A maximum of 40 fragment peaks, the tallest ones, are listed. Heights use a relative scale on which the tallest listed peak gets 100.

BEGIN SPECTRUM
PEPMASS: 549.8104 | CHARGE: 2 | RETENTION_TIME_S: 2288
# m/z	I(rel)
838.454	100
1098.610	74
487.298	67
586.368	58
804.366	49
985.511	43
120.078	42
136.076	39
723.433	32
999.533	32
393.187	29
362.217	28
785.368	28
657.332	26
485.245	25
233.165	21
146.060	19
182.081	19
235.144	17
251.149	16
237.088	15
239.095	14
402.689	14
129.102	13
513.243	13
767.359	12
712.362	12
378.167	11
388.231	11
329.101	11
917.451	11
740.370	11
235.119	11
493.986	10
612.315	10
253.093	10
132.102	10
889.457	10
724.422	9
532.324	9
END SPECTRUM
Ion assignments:
a2: 233.165
y6(2+): 362.217
y3: 388.231
y4: 487.298
b4: 513.243
y5: 586.368
b5: 612.315
y6: 723.433
y7: 838.454
p: 1098.610
Top hit: LFDHVVNRV (0.99)
PTMs: none
Precursor error: +7.3 ppm
Backbone bonds with an ion: 5 of 8
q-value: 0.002
Taxon: Homo sapiens
Observed mass: 1097.606 Da
Order not fixed by the main ion series: L1-F2, N7-V9

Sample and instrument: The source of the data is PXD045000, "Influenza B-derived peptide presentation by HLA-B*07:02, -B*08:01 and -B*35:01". Species of origin: Homo sapiens. Conditions of this sample: strain: C1R.B*35:01; material: B-lymphoblastoid cells; genotype: transfected with HLA-B*35:01; treatment: uninfected; extract: HLA class I peptides immunopurified with W6/32 antibody; fraction: pool 7. A protease was not used on the sample before the peptides were measured. The peptides were measured on Q Exactive.